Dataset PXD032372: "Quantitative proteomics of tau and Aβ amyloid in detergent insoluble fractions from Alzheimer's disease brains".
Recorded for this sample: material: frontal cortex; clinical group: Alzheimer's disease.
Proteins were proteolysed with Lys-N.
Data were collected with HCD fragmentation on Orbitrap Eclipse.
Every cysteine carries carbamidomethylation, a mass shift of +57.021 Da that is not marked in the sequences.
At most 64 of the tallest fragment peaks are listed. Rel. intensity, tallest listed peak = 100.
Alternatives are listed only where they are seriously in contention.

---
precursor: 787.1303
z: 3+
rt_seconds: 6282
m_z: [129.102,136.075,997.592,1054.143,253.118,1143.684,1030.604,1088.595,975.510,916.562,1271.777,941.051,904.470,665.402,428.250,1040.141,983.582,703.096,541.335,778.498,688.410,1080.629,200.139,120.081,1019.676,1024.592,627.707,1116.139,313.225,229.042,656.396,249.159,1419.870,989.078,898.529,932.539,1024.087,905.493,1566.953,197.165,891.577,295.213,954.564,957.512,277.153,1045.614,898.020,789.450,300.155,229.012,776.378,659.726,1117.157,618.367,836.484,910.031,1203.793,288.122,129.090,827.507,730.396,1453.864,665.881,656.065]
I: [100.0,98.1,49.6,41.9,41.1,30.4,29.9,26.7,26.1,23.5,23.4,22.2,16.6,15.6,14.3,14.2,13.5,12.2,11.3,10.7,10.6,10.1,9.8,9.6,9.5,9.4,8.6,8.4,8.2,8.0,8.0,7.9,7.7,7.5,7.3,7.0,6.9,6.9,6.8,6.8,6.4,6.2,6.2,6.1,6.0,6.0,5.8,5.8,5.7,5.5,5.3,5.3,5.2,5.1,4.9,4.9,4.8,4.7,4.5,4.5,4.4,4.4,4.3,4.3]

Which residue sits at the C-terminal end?
That is alanine (A).

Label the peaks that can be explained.
253.118 -> y2 +YA, 916.562 -> y8, 1030.604 -> y9 +N, 1143.684 -> y10 +L, 1271.777 -> y11 +K, 836.484 -> y15^2, 910.031 -> y16^2 +F, 1024.087 -> y18^2 +DL, 1080.629 -> y19^2 +I, 1116.139 -> y20^2 +A, 200.139 -> b2 +KA, 313.225 -> b3 +I, 428.250 -> b4 +D, 541.335 -> b5 +L, 688.410 -> b6 +F, 789.450 -> b7 +T, 904.470 -> b8 +D, 975.510 -> b9 +A, 1088.595 -> b10 +I, 665.402 -> b12^2 +KL, 941.051 -> b17^2, 997.592 -> b18^2 +I, 1054.143 -> b19^2 +L, 295.213 -> b3-H2O, 957.512 -> b9-H2O, 656.396 -> b12-H2O^2, 932.539 -> b17-NH3^2, 989.078 -> b18-NH3^2, 1045.614 -> b19-NH3^2, 249.159 -> LY-CO internal, 277.153 -> LY internal, 300.155 -> AID internal, 120.081 -> F immonium, 136.075 -> Y immonium, 1024.592 -> y18^2 M+1

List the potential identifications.
KAIDLFTDAIKLNPRLAILYA - near certain, 99%